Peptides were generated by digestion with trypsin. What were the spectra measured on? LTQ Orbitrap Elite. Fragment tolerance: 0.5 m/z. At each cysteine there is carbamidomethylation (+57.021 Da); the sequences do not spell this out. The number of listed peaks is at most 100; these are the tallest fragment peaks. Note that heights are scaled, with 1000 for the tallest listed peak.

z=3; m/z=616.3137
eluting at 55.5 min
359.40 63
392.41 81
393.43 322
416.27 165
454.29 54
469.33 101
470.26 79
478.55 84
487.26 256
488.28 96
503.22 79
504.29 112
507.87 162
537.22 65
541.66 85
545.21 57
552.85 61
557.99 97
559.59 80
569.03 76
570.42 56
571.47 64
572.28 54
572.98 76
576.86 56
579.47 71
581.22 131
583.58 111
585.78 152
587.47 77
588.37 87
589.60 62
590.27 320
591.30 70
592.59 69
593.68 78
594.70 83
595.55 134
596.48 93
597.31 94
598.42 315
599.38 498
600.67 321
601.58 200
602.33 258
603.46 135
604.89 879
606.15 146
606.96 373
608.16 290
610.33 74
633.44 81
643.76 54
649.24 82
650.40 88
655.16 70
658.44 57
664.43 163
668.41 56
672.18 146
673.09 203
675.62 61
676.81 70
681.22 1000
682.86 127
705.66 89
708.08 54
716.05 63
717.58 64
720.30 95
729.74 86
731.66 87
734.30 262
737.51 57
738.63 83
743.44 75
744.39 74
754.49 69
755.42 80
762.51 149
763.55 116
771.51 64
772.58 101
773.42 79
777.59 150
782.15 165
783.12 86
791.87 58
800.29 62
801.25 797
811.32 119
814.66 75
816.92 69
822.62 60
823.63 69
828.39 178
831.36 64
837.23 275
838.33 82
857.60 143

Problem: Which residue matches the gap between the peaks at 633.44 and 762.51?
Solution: The gap equals 129.07 and corresponds to glutamate (E), which has a residue mass of 129.04.

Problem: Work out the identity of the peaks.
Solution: y4+ (504.29); y5+ (633.44); y6+ (762.51); y9++ (581.22); y11++ (681.22); y12++ (738.63); y13++ (782.15); b5+ (600.67); b13++ (772.58); b14++ (837.23); b4-H2O+ (469.33)

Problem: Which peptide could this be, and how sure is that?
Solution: QRSDLSRELEEISER (0.99)

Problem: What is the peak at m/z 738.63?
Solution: m/z 738.63 is identified as y12++, representing the last 12 residues (DLSRELEEISER), charge 2+.

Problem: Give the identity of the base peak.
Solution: The peak at m/z 681.22 comes from y11++, that is, the last 11 residues (LSRELEEISER), charge 2+.

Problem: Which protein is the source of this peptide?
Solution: Myosin-2 (Myh2, G3UW82), residues 1142 to 1156 (other genes whose proteins hold it: 3).